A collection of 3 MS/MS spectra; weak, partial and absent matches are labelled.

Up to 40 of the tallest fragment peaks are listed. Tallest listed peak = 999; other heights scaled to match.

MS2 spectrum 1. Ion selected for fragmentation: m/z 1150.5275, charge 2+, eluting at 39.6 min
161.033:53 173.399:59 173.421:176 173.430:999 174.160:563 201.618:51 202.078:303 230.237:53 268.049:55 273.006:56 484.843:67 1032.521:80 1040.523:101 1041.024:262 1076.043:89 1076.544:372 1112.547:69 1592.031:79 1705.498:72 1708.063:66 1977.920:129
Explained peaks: none
Peptide call: no reliable match

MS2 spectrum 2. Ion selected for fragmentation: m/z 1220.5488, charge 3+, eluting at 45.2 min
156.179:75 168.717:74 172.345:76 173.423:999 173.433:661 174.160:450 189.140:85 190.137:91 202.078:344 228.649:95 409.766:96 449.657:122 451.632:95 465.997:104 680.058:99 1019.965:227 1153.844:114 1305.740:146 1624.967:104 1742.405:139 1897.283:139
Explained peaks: none
Peptide call: unassigned

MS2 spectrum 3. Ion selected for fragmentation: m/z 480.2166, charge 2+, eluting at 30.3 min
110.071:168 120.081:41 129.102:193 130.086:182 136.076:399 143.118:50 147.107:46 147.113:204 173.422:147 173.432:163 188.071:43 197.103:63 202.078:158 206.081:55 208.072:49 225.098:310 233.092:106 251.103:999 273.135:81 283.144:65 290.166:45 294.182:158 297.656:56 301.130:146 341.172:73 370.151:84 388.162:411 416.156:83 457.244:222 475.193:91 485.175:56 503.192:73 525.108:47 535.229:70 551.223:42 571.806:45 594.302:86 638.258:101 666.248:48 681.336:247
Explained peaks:
110.071 → imm H
120.081 → imm F
129.102 → y1-18
130.086 → y1-17
136.076 → imm Y
147.113 → y1
197.103 → internal SH-28
225.098 → internal SH
251.103 → a2
273.135 → internal HY-28
294.182 → y2
297.656 → y4(2+)
301.130 → internal HY
341.172 → y5(2+)
370.151 → internal YSH-18
388.162 → internal YSH
457.244 → y3
475.193 → a4
485.175 → b4-18
503.192 → b4
535.229 → internal SHYF
551.223 → internal YSHY
594.302 → y4
638.258 → a5
666.248 → b5
681.336 → y5
Peptide call: DYSHYFK
Certainty: fairly high, 90%

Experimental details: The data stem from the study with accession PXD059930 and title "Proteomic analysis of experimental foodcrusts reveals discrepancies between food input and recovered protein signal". Salmon, beef fat and beetroot were mixed in 20% steps (21 mixtures), cooked repeatedly in ceramic vessels and the charred foodcrust was sampled after the 1st, 5th and 9th cooking and after 52 days of burial. Proteomics tested how well the recovered proteins reflect the food input. This deposit holds a few food reference runs and a foodcrust run. Foodcrust extracted in 6 M GuHCl, reduced/alkylated (TCEP/CAA), SP3 bead clean-up, trypsin digestion, C18 ZipTip desalting; nanoLC C18 on Orbitrap Fusion, positive mode DDA top12, HCD. Proteolytic enzyme: trypsin. Fragmentation: HCD; instrument: Orbitrap Fusion.